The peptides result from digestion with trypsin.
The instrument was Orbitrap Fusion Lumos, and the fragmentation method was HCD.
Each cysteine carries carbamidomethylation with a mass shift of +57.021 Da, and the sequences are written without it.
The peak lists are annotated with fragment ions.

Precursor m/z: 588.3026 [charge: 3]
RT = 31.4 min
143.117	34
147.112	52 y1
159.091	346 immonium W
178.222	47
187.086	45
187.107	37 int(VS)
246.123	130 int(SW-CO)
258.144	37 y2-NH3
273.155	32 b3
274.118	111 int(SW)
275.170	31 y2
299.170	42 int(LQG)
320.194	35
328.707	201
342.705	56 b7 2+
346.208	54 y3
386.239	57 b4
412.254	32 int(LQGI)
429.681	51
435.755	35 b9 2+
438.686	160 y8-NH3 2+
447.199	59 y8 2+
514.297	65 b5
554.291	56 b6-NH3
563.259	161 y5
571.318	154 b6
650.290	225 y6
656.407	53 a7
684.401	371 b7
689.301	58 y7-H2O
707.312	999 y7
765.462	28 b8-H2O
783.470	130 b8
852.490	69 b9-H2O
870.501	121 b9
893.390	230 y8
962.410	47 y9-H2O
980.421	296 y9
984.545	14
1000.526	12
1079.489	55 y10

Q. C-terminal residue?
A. It is lysine (K).

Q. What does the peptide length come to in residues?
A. Its length is 17 residues.

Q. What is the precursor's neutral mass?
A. Using (m/z − 1.00728) × 3, the mass is 1761.886 Da.

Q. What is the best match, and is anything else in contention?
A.
1. SGKLQGIVSWGSGCAQK (prob. 99%)

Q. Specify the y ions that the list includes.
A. y1, y2, y3, y5, y6, y7, y8, y9 and y10.